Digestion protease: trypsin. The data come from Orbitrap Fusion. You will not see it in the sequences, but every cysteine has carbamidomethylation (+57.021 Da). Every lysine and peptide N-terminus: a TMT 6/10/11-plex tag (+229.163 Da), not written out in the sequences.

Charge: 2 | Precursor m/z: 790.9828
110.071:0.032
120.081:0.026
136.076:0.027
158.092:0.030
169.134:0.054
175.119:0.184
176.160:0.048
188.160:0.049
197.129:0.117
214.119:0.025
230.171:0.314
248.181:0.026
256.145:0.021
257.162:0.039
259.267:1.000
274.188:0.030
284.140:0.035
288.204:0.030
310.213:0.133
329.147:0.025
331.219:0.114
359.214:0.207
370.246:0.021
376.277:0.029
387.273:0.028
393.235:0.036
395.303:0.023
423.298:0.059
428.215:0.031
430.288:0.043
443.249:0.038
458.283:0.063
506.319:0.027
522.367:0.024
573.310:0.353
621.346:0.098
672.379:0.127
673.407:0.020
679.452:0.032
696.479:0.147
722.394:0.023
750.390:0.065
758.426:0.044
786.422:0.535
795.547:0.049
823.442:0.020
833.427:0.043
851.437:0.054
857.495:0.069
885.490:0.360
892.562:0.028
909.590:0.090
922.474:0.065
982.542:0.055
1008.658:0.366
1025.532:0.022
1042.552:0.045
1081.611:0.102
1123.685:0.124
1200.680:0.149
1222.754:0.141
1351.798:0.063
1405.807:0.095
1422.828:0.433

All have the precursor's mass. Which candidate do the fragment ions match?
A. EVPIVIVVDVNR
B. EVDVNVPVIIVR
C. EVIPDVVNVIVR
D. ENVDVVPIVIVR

B

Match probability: 99%
Matched peaks: b5 (786.422) | y9 (1008.658) | b6 (885.490) | b3 (573.310) | tag ion (230.171) | b1 (359.214) | y1 (175.119) | y6 (696.479) | y11 (1222.754) | int. PVI (310.213) | b4 (672.379) | y10 (1123.685) | int. VP (197.129) | a1 (331.219) | b8 (1081.611) | y8 (909.590) | a6 (857.495) | b2 (458.283) | int. PVII (423.298) | b7 (982.542) | int. VP-CO (169.134) | y7 (795.547) | a5 (758.426) | a2 (430.288) | y2-NH3 (257.162) | y6-NH3 (679.452) | int. VDVN (428.215) | y1-NH3 (158.092) | y2 (274.188) | y3 (387.273) | y8-NH3 (892.562) | int. DVN (329.147) | int. VN (214.119) | int. PVIIV (522.367) | y3-NH3 (370.246)